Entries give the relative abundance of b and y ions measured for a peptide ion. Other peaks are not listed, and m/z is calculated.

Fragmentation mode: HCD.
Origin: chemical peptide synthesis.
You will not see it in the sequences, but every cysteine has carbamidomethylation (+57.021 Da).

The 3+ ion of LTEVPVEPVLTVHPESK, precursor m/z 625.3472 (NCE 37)
147.113=11.8 (y1)
215.139=41.2 (b2)
234.145=38.2 (y2)
344.182=41.2 (b3)
363.187=8.8 (y3)
443.250=8.8 (b4)
455.753=5.9 (y8(2+))
460.240=100.0 (y4)
505.287=2.9 (y9(2+))
540.303=5.9 (b5)
553.814=17.7 (y10(2+))
597.299=47.1 (y5)
639.371=5.9 (b6)
696.367=17.7 (y6)
716.396=5.9 (y13(2+))
797.415=44.1 (y7)
910.499=47.1 (y8)
1009.568=11.8 (y9)
1106.620=100.0 (y10)
1235.663=20.6 (y11)
1334.731=5.9 (y12)

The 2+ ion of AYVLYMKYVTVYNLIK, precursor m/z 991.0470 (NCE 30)
147.113=19.0 (y1)
235.108=65.0 (b2)
260.197=23.0 (y2)
334.176=100.0 (b3)
373.281=6.0 (y3)
447.260=46.0 (b4)
487.324=16.0 (y4)
610.324=33.0 (b5)
620.869=3.0 (y10(2+))
650.387=27.0 (y5)
741.364=12.0 (b6)
749.456=5.0 (y6)
767.921=6.0 (y12(2+))
824.463=18.0 (y13(2+))
850.503=28.0 (y7)
861.452=12.0 (b14(2+))
869.459=5.0 (b7)
873.997=12.0 (y14(2+))
949.572=29.0 (y8)
1032.522=17.0 (b8)
1112.635=67.0 (y9)
1131.591=20.0 (b9)
1232.638=6.0 (b10)
1240.730=39.0 (y10)
1331.707=15.0 (b11)
1371.771=36.0 (y11)
1534.834=20.0 (y12)
1647.918=11.0 (y13)

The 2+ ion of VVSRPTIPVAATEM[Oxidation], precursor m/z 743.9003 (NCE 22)
166.053=45.0 (y1)
199.144=3.0 (b2)
295.096=35.0 (y2)
396.144=54.0 (y3)
425.761=2.0 (b8(2+))
442.277=8.0 (b4)
467.181=27.0 (y4)
475.295=4.0 (b9(2+))
510.814=13.0 (b10(2+))
538.218=28.0 (y5)
546.332=22.0 (b11(2+))
596.856=15.0 (b12(2+))
640.378=2.0 (b6)
644.832=5.0 (y12(2+))
661.377=7.0 (b13(2+))
734.339=83.0 (y7)
753.462=100.0 (b7)
847.423=2.0 (y8)
850.515=1.0 (b8)
949.583=36.0 (b9)
1020.620=35.0 (b10)
1045.523=3.0 (y10)
1091.657=48.0 (b11)
1192.705=29.0 (b12)
1288.657=4.0 (y12)
1321.747=21.0 (b13)

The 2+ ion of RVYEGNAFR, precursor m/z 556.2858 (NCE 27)
175.119=44.0 (y1)
395.696=6.0 (b7(2+))
548.283=100.0 (b4)
564.289=33.0 (y5)
605.304=7.0 (b5)
693.331=6.0 (y6)
719.347=14.0 (b6)
790.384=26.0 (b7)
856.395=18.0 (y7)
937.453=44.0 (b8)
955.463=34.0 (y8)

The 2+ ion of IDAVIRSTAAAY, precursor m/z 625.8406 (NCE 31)
182.081=100.0 (y1)
229.118=28.0 (b2)
253.118=34.0 (y2)
300.155=23.0 (b3)
324.155=2.0 (y3)
395.193=2.0 (y4)
399.224=6.0 (b4)
428.748=2.0 (b8(2+))
464.267=4.0 (b9(2+))
499.785=2.0 (b10(2+))
535.304=24.0 (b11(2+))
668.409=4.0 (b6)
739.373=7.0 (y7)
755.441=1.0 (b7)
852.457=21.0 (y8)
856.489=4.0 (b8)
927.526=16.0 (b9)
951.526=10.0 (y9)
998.563=40.0 (b10)
1022.563=18.0 (y10)
1069.600=29.0 (b11)
1137.590=12.0 (y11)

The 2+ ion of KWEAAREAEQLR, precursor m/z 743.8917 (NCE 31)
175.119=96.0 (y1)
288.203=8.0 (y2)
315.182=11.0 (b2)
416.262=51.0 (y3)
444.224=12.0 (b3)
522.283=100.0 (y9(2+))
536.265=7.0 (b9(2+))
586.298=9.0 (b5)
586.805=18.0 (y10(2+))
600.294=29.0 (b10(2+))
616.341=23.0 (y5)
656.836=16.0 (b11(2+))
679.844=18.0 (y11(2+))
742.399=12.0 (b6)
745.384=27.0 (y6)
871.442=14.0 (b7)
1071.522=49.0 (b9)
1312.664=29.0 (b11)

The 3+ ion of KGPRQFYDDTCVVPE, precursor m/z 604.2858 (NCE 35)
148.060=7.0 (y1)
245.113=100.0 (y2)
344.182=2.0 (y3)
496.751=5.0 (b8(2+))
554.265=8.0 (b9(2+))
604.788=9.0 (b10(2+))
684.804=19.0 (b11(2+))
714.405=2.0 (b6)
734.338=8.0 (b12(2+))
783.872=2.0 (b13(2+))
877.468=2.0 (b7)
992.495=3.0 (b8)
1107.522=3.0 (b9)

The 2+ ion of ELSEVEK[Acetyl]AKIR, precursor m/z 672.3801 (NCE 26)
175.119=15.0 (y1)
243.134=16.0 (b2)
288.203=14.0 (y2)
416.298=21.0 (y3)
443.279=12.0 (y7(2+))
459.209=5.0 (b4)
487.335=13.0 (y4)
507.801=15.0 (y8(2+))
551.317=100.0 (y9(2+))
558.277=5.0 (b5)
607.859=15.0 (y10(2+))
657.441=16.0 (y5)
687.320=4.0 (b6)
786.483=57.0 (y6)
885.552=37.0 (y7)
1014.594=17.0 (y8)
1101.626=46.0 (y9)
1169.641=5.0 (b10)

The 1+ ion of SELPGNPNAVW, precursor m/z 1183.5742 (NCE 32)
205.097=12.0 (y1)
217.082=26.0 (b2)
304.166=7.0 (y2)
330.166=14.0 (b3)
375.203=3.0 (y3)
427.219=4.0 (b4)
484.240=7.0 (b5)
586.298=100.0 (y5)
598.283=33.0 (b6)
695.336=11.0 (b7)
700.341=4.0 (y6)
854.416=55.0 (y8)
880.416=14.0 (b9)
967.500=11.0 (y9)
979.484=7.0 (b10)

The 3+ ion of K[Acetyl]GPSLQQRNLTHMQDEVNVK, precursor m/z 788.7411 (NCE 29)
147.113=46.0 (y1)
228.134=43.0 (b2)
246.181=18.0 (y2)
360.224=23.0 (y3)
459.293=10.0 (y4)
526.286=11.0 (b9(2+))
550.264=46.0 (y9(2+))
582.828=7.0 (b10(2+))
600.788=9.0 (y10(2+))
701.881=40.0 (b12(2+))
703.362=11.0 (y6)
767.401=25.0 (b13(2+))
792.402=9.0 (y13(2+))
831.421=44.0 (y7)
856.431=8.0 (y14(2+))
888.944=39.0 (b15(2+))
920.460=32.0 (y15(2+))
953.465=64.0 (b16(2+))
962.461=37.0 (y8)
977.002=23.0 (y16(2+))
1003.000=51.0 (b17(2+))
1020.518=27.0 (y17(2+))
1060.021=100.0 (b18(2+))
1069.045=81.0 (y18(2+))
1097.555=74.0 (y19(2+))
1164.648=8.0 (b10)
1200.568=9.0 (y10)
1265.696=28.0 (b11)

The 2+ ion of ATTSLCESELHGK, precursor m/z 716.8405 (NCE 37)
147.113=5.0 (y1)
173.092=32.0 (b2)
204.134=36.0 (y2)
341.193=100.0 (y3)
454.277=24.0 (y4)
480.216=22.0 (y8(2+))
583.320=5.0 (y5)
670.352=39.0 (y6)
799.394=32.0 (y7)
959.425=82.0 (y8)
1072.509=26.0 (y9)
1159.541=33.0 (y10)
1260.589=19.0 (y11)

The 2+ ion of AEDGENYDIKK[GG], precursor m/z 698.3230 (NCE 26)
201.087=77.0 (b2)
261.156=67.0 (y1)
316.114=33.0 (b3)
373.135=17.0 (b4)
389.251=82.0 (y2)
502.178=15.0 (b5)
502.335=36.0 (y3)
598.283=54.0 (y9(2+))
616.221=13.0 (b6)
617.362=66.0 (y4)
662.804=24.0 (y10(2+))
779.284=18.0 (b7)
780.425=62.0 (y5)
894.311=16.0 (b8)
894.468=92.0 (y6)
1007.395=34.0 (b9)
1023.511=37.0 (y7)
1195.559=100.0 (y9)

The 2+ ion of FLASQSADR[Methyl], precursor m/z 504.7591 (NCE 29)
189.135=8.0 (y1)
261.160=36.0 (b2)
295.648=1.0 (y5(2+))
304.162=1.0 (y2)
332.197=7.0 (b3)
339.164=1.0 (y6(2+))
375.199=4.0 (y3)
419.229=2.0 (b4)
431.225=3.0 (y8(2+))
462.231=19.0 (y4)
590.289=14.0 (y5)
677.321=36.0 (y6)
748.358=100.0 (y7)
861.442=7.0 (y8)